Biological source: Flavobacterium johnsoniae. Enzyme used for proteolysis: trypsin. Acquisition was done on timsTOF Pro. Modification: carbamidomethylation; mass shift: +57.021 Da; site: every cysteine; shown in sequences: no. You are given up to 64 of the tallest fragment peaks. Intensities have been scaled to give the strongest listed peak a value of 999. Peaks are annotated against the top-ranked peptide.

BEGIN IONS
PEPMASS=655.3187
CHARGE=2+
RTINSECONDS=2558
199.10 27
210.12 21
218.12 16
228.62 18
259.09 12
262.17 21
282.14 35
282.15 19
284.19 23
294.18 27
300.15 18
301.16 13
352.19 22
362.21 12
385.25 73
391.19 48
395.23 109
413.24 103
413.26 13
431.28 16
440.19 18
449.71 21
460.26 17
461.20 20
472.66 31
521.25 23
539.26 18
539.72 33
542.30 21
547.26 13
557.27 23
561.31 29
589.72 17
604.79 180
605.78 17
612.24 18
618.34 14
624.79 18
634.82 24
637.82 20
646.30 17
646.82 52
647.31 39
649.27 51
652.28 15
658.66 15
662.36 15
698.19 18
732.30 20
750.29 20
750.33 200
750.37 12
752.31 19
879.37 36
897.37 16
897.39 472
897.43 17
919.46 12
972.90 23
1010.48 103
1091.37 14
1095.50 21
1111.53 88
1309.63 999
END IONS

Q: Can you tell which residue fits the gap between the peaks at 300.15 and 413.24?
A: A residue mass of 113.08, that of leucine or isoleucine (L/I), matches the observed gap of 113.09.

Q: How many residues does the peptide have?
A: 11 residues in total.

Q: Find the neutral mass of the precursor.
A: A neutral mass of 1308.623 Da follows from (m/z − 1.00728) × 2.

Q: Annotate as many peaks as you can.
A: y3 (391.19), y5 (649.27), y6 (750.33), y7 (897.39), y8 (1010.48), y9 (1111.53), y10++ (604.79), b3 (300.15), b4 (413.24), y9-H2O++ (547.26), b4-H2O (395.23), b5-H2O (542.30), a4 (385.25), precursor (1309.63), internal TIF (362.21)

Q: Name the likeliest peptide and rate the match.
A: TPTIFTEESER - 0.99

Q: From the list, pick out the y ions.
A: y3, y5, y6, y7, y8, y9 and y10.

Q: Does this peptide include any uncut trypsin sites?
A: Missed sites: 0.

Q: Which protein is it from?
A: TonB-dependent receptor, plug (Fjoh_3092, A5FFB9), residues 499 to 509.